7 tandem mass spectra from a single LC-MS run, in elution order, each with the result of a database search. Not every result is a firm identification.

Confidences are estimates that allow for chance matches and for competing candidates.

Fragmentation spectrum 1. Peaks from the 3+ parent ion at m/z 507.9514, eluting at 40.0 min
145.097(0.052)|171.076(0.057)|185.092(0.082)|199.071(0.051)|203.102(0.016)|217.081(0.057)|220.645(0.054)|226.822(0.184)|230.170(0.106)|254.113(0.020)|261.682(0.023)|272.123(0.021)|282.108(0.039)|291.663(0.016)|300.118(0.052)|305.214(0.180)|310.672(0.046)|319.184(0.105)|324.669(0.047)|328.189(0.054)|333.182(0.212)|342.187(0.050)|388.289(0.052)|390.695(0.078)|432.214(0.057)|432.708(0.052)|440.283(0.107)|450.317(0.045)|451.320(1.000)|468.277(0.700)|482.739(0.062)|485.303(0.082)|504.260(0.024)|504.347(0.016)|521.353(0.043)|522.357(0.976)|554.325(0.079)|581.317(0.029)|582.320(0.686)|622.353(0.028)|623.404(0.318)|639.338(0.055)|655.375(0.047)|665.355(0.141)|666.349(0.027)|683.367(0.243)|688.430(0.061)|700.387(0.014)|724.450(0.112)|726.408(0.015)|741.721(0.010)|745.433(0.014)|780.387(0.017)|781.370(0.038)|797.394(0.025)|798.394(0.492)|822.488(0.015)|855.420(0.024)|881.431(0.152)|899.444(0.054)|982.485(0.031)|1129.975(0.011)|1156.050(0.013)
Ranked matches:
1. (+304.21)-YNTDTTAK(+304.21) (99%)
Formula: C54[13C]14H110N12[15N]4O22
Bonds covered: 7 of 7
Measured neutral mass: 1520.832 Da
Fragment annotation:
145.097(0.052) ?|171.076(0.057) ?|185.092(0.082) int. TT-H2O|199.071(0.051) int. TD-H2O|203.102(0.016) int. TT|217.081(0.057) int. TD|220.645(0.054) ?|226.822(0.184) ?|230.170(0.106) ?|254.113(0.020) ?|261.682(0.023) y2 2+|272.123(0.021) ?|282.108(0.039) ?|291.663(0.016) ?|300.118(0.052) ?|305.214(0.180) cleaved tag|310.672(0.046) ?|319.184(0.105) ?|324.669(0.047) ?|328.189(0.054) ?|333.182(0.212) ?|342.187(0.050) ?|388.289(0.052) ?|390.695(0.078) ?|432.214(0.057) ?|432.708(0.052) ?|440.283(0.107) a1|450.317(0.045) ?|451.320(1.000) y1|468.277(0.700) b1|482.739(0.062) ?|485.303(0.082) ?|504.260(0.024) ?|504.347(0.016) y2-H2O|521.353(0.043) ?|522.357(0.976) y2|554.325(0.079) a2|581.317(0.029) ?|582.320(0.686) b2|622.353(0.028) ?|623.404(0.318) y3|639.338(0.055) ?|655.375(0.047) a3|665.355(0.141) b3-H2O|666.349(0.027) ?|683.367(0.243) b3|688.430(0.061) ?|700.387(0.014) ?|724.450(0.112) y4|726.408(0.015) ?|741.721(0.010) ?|745.433(0.014) ?|780.387(0.017) b4-H2O|781.370(0.038) b4-NH3|797.394(0.025) ?|798.394(0.492) b4|822.488(0.015) ?|855.420(0.024) ?|881.431(0.152) b5-H2O|899.444(0.054) b5|982.485(0.031) b6-H2O|1129.975(0.011) ?|1156.050(0.013) ?

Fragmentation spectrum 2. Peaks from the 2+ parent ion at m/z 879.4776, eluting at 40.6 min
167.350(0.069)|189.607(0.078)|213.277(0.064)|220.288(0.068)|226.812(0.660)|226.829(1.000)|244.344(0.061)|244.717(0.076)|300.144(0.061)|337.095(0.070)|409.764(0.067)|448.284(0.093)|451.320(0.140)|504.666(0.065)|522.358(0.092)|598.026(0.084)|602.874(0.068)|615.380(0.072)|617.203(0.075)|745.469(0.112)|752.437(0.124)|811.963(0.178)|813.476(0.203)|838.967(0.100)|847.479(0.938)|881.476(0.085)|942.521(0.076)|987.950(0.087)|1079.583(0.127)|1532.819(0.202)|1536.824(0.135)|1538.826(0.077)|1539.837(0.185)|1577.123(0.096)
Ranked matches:
1. (+304.21)-M(+15.99)NIHEYQAK(+304.21) (45%)
2. (+304.21)-M(+15.99)NLHEYQAK(+304.21) (45%)
These differ only by I and L, which have the same mass.
Measured neutral mass: 1756.941 Da
Fragment annotation (first sequence):
167.350(0.069) ?|189.607(0.078) ?|213.277(0.064) ?|220.288(0.068) ?|226.812(0.660) ?|226.829(1.000) ?|244.344(0.061) ?|244.717(0.076) ?|300.144(0.061) ?|337.095(0.070) ?|409.764(0.067) ?|448.284(0.093) ?|451.320(0.140) y1|504.666(0.065) ?|522.358(0.092) y2|598.026(0.084) ?|602.874(0.068) ?|615.380(0.072) b3-CH4SO|617.203(0.075) ?|745.469(0.112) ?|752.437(0.124) b4-CH4SO|811.963(0.178) ?|813.476(0.203) y4|838.967(0.100) ?|847.479(0.938) precursor-CH4SO 2+|881.476(0.085) b5-CH4SO|942.521(0.076) y5|987.950(0.087) ?|1079.583(0.127) y6|1532.819(0.202) ?|1536.824(0.135) ?|1538.826(0.077) ?|1539.837(0.185) ?|1577.123(0.096) ?

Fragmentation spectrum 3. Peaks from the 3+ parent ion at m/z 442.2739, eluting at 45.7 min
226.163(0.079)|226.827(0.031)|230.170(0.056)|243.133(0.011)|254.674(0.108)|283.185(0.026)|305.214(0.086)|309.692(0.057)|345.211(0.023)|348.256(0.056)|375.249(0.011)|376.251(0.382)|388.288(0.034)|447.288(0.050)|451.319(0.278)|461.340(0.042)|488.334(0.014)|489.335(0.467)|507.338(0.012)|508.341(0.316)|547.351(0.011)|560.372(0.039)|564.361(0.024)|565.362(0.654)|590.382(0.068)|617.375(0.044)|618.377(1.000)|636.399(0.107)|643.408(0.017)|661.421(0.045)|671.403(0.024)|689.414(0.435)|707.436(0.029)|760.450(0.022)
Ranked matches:
1. (+304.21)-AIEAAGGK(+304.21) (80%)
2. (+304.21)-ALEAAGGK(+304.21) (20%)
These differ only by I and L, which have the same mass.
Measured neutral mass: 1323.800 Da
Fragment annotation (first sequence):
226.163(0.079) y1 2+|226.827(0.031) ?|230.170(0.056) ?|243.133(0.011) int. IE|254.674(0.108) y2 2+|283.185(0.026) y3 2+|305.214(0.086) cleaved tag|309.692(0.057) ?|345.211(0.023) ?|348.256(0.056) a1|375.249(0.011) ?|376.251(0.382) b1|388.288(0.034) ?|447.288(0.050) ?|451.319(0.278) y1|461.340(0.042) a2|488.334(0.014) ?|489.335(0.467) b2|507.338(0.012) ?|508.341(0.316) y2|547.351(0.011) y3-H2O|560.372(0.039) ?|564.361(0.024) ?|565.362(0.654) y3|590.382(0.068) a3|617.375(0.044) ?|618.377(1.000) b3|636.399(0.107) y4|643.408(0.017) ?|661.421(0.045) a4|671.403(0.024) b4-H2O|689.414(0.435) b4|707.436(0.029) y5|760.450(0.022) b5

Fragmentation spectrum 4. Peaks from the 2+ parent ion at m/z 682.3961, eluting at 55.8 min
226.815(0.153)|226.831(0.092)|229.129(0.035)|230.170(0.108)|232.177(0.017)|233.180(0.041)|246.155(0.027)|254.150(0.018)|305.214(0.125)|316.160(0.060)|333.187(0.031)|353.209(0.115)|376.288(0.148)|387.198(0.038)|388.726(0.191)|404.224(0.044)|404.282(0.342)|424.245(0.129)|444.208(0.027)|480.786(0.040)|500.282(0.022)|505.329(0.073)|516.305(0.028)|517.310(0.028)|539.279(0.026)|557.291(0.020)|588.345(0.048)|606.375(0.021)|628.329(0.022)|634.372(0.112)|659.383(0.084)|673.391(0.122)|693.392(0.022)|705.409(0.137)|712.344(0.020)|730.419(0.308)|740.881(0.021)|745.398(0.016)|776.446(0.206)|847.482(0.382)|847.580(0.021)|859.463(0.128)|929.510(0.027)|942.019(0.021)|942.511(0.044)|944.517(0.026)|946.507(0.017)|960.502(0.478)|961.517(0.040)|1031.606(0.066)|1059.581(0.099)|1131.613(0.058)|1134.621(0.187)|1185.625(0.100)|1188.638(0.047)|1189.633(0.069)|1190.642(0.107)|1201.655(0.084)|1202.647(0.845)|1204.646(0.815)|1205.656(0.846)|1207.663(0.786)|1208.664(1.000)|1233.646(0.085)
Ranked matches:
1. (+304.21)-VTEAAALASAR (99%)
Formula: C52[13C]7H103N15[15N]2O19
Bonds covered: 9 of 10
Measured neutral mass: 1362.778 Da
Fragment annotation:
226.815(0.153) ?|226.831(0.092) ?|229.129(0.035) y2-NH3|230.170(0.108) ?|232.177(0.017) ?|233.180(0.041) ?|246.155(0.027) y2|254.150(0.018) ?|305.214(0.125) cleaved tag|316.160(0.060) y3-NH3|333.187(0.031) y3|353.209(0.115) ?|376.288(0.148) a1|387.198(0.038) y4-NH3|388.726(0.191) ?|404.224(0.044) y4|404.282(0.342) b1|424.245(0.129) ?|444.208(0.027) ?|480.786(0.040) ?|500.282(0.022) y5-NH3|505.329(0.073) b2|516.305(0.028) ?|517.310(0.028) y5|539.279(0.026) ?|557.291(0.020) ?|588.345(0.048) y6|606.375(0.021) a3|628.329(0.022) ?|634.372(0.112) b3|659.383(0.084) y7|673.391(0.122) precursor-H2O 2+|693.392(0.022) ?|705.409(0.137) b4|712.344(0.020) ?|730.419(0.308) y8|740.881(0.021) ?|745.398(0.016) ?|776.446(0.206) b5|847.482(0.382) b6|847.580(0.021) ?|859.463(0.128) y9|929.510(0.027) ?|942.019(0.021) ?|942.511(0.044) ?|944.517(0.026) ?|946.507(0.017) ?|960.502(0.478) y10|961.517(0.040) ?|1031.606(0.066) b8|1059.581(0.099) ?|1131.613(0.058) ?|1134.621(0.187) ?|1185.625(0.100) ?|1188.638(0.047) ?|1189.633(0.069) ?|1190.642(0.107) ?|1201.655(0.084) ?|1202.647(0.845) ?|1204.646(0.815) ?|1205.656(0.846) ?|1207.663(0.786) ?|1208.664(1.000) ?|1233.646(0.085) ?

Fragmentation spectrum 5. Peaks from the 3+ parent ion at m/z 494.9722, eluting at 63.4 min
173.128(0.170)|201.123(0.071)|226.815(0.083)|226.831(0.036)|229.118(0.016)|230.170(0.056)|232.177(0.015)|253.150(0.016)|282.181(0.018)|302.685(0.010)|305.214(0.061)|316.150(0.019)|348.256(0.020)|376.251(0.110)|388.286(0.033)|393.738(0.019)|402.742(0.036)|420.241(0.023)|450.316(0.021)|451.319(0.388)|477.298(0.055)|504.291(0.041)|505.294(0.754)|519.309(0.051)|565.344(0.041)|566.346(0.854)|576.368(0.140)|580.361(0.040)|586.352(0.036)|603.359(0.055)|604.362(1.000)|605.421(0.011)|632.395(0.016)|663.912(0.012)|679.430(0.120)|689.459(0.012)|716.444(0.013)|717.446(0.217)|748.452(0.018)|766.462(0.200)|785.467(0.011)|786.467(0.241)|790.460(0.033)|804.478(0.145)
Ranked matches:
1. (+304.21)-AEVISIDK(+304.21) (99%)
Formula: C54[13C]14H117N11[15N]4O20
Bonds covered: 7 of 7
Measured neutral mass: 1481.895 Da
Fragment annotation:
173.128(0.170) int. IS-CO|201.123(0.071) int. IS|226.815(0.083) ?|226.831(0.036) ?|229.118(0.016) int. EV|230.170(0.056) ?|232.177(0.015) ?|253.150(0.016) ?|282.181(0.018) ?|302.685(0.010) ?|305.214(0.061) cleaved tag|316.150(0.019) int. SID|348.256(0.020) a1|376.251(0.110) b1|388.286(0.033) ?|393.738(0.019) ?|402.742(0.036) ?|420.241(0.023) ?|450.316(0.021) ?|451.319(0.388) y1|477.298(0.055) a2|504.291(0.041) ?|505.294(0.754) b2|519.309(0.051) ?|565.344(0.041) ?|566.346(0.854) y2|576.368(0.140) a3|580.361(0.040) ?|586.352(0.036) b3-H2O|603.359(0.055) ?|604.362(1.000) b3|605.421(0.011) ?|632.395(0.016) ?|663.912(0.012) ?|679.430(0.120) y3|689.459(0.012) ?|716.444(0.013) ?|717.446(0.217) b4|748.452(0.018) y4-H2O|766.462(0.200) y4|785.467(0.011) ?|786.467(0.241) b5-H2O|790.460(0.033) ?|804.478(0.145) b5

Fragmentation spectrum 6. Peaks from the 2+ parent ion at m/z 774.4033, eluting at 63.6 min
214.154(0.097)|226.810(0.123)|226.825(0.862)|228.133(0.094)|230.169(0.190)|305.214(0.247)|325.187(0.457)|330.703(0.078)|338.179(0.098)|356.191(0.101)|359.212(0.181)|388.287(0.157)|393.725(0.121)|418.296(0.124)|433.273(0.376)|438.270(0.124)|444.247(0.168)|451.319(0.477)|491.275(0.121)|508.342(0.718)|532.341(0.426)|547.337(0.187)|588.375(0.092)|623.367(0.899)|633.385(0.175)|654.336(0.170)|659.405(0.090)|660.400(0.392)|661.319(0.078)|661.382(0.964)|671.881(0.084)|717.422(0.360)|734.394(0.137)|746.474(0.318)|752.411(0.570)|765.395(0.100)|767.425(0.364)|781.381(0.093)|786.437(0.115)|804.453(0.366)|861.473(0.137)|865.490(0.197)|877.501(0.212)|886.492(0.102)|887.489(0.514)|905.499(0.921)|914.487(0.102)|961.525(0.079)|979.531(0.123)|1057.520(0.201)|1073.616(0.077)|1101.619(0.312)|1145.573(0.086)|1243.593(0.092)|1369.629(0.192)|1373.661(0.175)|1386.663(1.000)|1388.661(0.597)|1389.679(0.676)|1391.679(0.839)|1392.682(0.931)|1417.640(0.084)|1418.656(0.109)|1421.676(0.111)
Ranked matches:
1. (+304.21)-GEYLFSGSVER (90%)
Formula: C63[13C]7H107N15[15N]2O22
Bonds covered: 6 of 10
Measured neutral mass: 1546.792 Da
Fragment annotation:
214.154(0.097) ?|226.810(0.123) ?|226.825(0.862) ?|228.133(0.094) ?|230.169(0.190) ?|305.214(0.247) cleaved tag|325.187(0.457) ?|330.703(0.078) ?|338.179(0.098) ?|356.191(0.101) ?|359.212(0.181) ?|388.287(0.157) ?|393.725(0.121) ?|418.296(0.124) ?|433.273(0.376) ?|438.270(0.124) ?|444.247(0.168) ?|451.319(0.477) ?|491.275(0.121) b2|508.342(0.718) ?|532.341(0.426) ?|547.337(0.187) ?|588.375(0.092) ?|623.367(0.899) ?|633.385(0.175) ?|654.336(0.170) b3|659.405(0.090) ?|660.400(0.392) ?|661.319(0.078) ?|661.382(0.964) ?|671.881(0.084) ?|717.422(0.360) ?|734.394(0.137) ?|746.474(0.318) ?|752.411(0.570) ?|765.395(0.100) precursor-H2O 2+|767.425(0.364) b4|781.381(0.093) y7|786.437(0.115) ?|804.453(0.366) ?|861.473(0.137) ?|865.490(0.197) ?|877.501(0.212) ?|886.492(0.102) a5|887.489(0.514) ?|905.499(0.921) ?|914.487(0.102) b5|961.525(0.079) ?|979.531(0.123) ?|1057.520(0.201) y9|1073.616(0.077) ?|1101.619(0.312) ?|1145.573(0.086) b8|1243.593(0.092) ?|1369.629(0.192) ?|1373.661(0.175) b10|1386.663(1.000) ?|1388.661(0.597) ?|1389.679(0.676) ?|1391.679(0.839) ?|1392.682(0.931) ?|1417.640(0.084) ?|1418.656(0.109) ?|1421.676(0.111) ?

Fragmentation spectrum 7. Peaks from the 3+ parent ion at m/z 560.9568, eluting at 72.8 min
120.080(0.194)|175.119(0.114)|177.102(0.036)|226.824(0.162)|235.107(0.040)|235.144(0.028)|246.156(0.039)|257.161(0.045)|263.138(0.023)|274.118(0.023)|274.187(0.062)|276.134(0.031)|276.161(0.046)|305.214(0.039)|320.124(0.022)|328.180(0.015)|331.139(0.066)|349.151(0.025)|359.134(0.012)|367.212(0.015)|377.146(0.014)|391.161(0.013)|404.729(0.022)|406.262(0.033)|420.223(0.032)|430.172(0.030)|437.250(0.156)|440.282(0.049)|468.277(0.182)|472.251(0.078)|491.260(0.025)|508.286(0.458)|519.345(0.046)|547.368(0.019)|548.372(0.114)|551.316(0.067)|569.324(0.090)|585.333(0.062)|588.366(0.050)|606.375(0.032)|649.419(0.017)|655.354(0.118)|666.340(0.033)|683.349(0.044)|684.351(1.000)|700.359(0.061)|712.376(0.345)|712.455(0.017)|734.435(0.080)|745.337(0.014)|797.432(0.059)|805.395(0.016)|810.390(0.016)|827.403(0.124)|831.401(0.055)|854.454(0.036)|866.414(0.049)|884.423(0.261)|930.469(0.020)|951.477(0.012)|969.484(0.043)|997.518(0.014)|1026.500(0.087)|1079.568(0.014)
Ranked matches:
1. (+304.21)-YTDLGDGFAYVR (99%)
Formula: C71[13C]7H114N16[15N]2O23
Bonds covered: 11 of 11
Measured neutral mass: 1679.849 Da
Fragment annotation:
120.080(0.194) Imm-F|175.119(0.114) y1|177.102(0.036) ?|226.824(0.162) ?|235.107(0.040) int. AY|235.144(0.028) int. YV-CO|246.156(0.039) ?|257.161(0.045) y2-NH3|263.138(0.023) int. YV|274.118(0.023) ?|274.187(0.062) y2|276.134(0.031) int. GFA|276.161(0.046) ?|305.214(0.039) cleaved tag|320.124(0.022) int. DGF|328.180(0.015) y5 2+|331.139(0.066) ?|349.151(0.025) ?|359.134(0.012) ?|367.212(0.015) ?|377.146(0.014) int. GDGF|391.161(0.013) int. DGFA|404.729(0.022) ?|406.262(0.033) ?|420.223(0.032) y3-NH3|430.172(0.030) ?|437.250(0.156) y3|440.282(0.049) a1|468.277(0.182) b1|472.251(0.078) ?|491.260(0.025) y4-NH3|508.286(0.458) y4|519.345(0.046) ?|547.368(0.019) ?|548.372(0.114) ?|551.316(0.067) b2-H2O|569.324(0.090) b2|585.333(0.062) ?|588.366(0.050) ?|606.375(0.032) ?|649.419(0.017) ?|655.354(0.118) y5|666.340(0.033) b3-H2O|683.349(0.044) ?|684.351(1.000) b3|700.359(0.061) ?|712.376(0.345) y6|712.455(0.017) ?|734.435(0.080) ?|745.337(0.014) ?|797.432(0.059) b4|805.395(0.016) ?|810.390(0.016) ?|827.403(0.124) y7|831.401(0.055) ?|854.454(0.036) b5|866.414(0.049) y8-H2O|884.423(0.261) y8|930.469(0.020) ?|951.477(0.012) b6-H2O|969.484(0.043) b6|997.518(0.014) ?|1026.500(0.087) b7|1079.568(0.014) ?

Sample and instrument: In terms of species, the sample is from Bdellovibrio bacteriovorus HD100. Experimental condition: strain: HD100 and K-12 MG1655; material: cell pellet; genotype: wild type; medium: Ca/HEPES buffer. Protease used: trypsin. The instrument was Orbitrap Fusion Lumos.